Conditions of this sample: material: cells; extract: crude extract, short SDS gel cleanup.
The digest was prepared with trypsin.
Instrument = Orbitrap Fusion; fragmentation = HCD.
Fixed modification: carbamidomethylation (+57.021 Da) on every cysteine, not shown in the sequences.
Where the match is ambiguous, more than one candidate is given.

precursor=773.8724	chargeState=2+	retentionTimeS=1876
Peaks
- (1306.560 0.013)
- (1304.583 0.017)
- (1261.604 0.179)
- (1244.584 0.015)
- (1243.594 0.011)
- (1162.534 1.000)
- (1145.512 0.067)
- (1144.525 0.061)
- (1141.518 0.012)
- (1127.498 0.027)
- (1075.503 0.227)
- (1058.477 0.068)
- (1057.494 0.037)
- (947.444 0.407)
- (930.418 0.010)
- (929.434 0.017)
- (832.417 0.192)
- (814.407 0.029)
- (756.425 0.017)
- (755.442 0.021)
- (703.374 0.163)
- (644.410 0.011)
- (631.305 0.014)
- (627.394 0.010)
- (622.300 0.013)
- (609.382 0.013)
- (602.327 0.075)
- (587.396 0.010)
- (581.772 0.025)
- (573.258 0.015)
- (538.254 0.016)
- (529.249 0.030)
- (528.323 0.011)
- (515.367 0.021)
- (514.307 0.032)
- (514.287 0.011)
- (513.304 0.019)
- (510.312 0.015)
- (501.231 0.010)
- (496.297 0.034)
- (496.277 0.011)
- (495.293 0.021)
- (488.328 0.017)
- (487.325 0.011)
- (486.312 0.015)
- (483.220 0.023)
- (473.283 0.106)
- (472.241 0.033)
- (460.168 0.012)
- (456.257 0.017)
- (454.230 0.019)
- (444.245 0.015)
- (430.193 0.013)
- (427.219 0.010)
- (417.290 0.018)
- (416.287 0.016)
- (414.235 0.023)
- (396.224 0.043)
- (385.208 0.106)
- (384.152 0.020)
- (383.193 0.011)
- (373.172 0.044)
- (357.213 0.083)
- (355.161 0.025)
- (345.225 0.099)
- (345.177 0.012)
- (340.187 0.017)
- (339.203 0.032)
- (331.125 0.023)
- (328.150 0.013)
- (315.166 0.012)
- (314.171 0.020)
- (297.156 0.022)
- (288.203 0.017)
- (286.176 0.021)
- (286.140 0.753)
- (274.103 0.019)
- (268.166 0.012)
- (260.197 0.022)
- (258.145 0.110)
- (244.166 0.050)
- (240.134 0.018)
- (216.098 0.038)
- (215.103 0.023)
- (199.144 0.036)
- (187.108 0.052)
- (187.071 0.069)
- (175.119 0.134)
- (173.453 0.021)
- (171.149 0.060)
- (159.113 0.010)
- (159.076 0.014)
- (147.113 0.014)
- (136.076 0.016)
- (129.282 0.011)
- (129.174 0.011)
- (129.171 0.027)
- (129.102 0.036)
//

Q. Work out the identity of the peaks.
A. 175.119 [y(1)], 288.203 [y(2)], 345.225 [y(3)], 473.283 [y(4)], 602.327 [y(5)], 703.374 [y(6)], 832.417 [y(7)], 947.444 [y(8)], 1075.503 [y(9)], 538.254 [y(9)(2+)], 1162.534 [y(10)], 581.772 [y(10)(2+)], 1261.604 [y(11)], 631.305 [y(11)(2+)], 187.071 [b(2)], 286.140 [b(3)], 385.208 [b(4)], 472.241 [b(5)], 456.257 [y(4)-NH3], 814.407 [y(7)-H2O], 929.434 [y(8)-H2O], 930.418 [y(8)-NH3], 1057.494 [y(9)-H2O], 1058.477 [y(9)-NH3], 529.249 [y(9)-H2O(2+)], 1144.525 [y(10)-H2O], 1145.512 [y(10)-NH3], 573.258 [y(10)-NH3(2+)], 1243.594 [y(11)-H2O], 1244.584 [y(11)-NH3], 622.300 [y(11)-H2O(2+)], 454.230 [b(5)-H2O], 159.076 [a(2)], 258.145 [a(3)], 357.213 [a(4)], 444.245 [a(5)], 159.113 [int. VS-CO], 171.149 [int. VV-CO], 187.108 [int. VS], 199.144 [int. VV], 215.103 [int. DV], 216.098 [int. SQ], 268.166 [int. VVS-H2O], 286.176 [int. VVS], 297.156 [int. VSQ-H2O], 314.171 [int. DVV], 315.166 [int. VSQ], 331.125 [int. SQD], 414.235 [int. VVSQ], 430.193 [int. VSQD], 460.168 [int. SQDE]

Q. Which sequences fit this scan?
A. ADVVSQDETEQGIR
Confidence: 99%

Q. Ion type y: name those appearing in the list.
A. y1, y2, y3, y4, y5, y6, y7, y8, y9, y10 and y11.

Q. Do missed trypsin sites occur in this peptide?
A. No missed cleavages.

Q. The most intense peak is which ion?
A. Ion: y(10). m/z: 1162.534. Corresponds to the last 10 residues (SQDETEQGIR), charge 1+.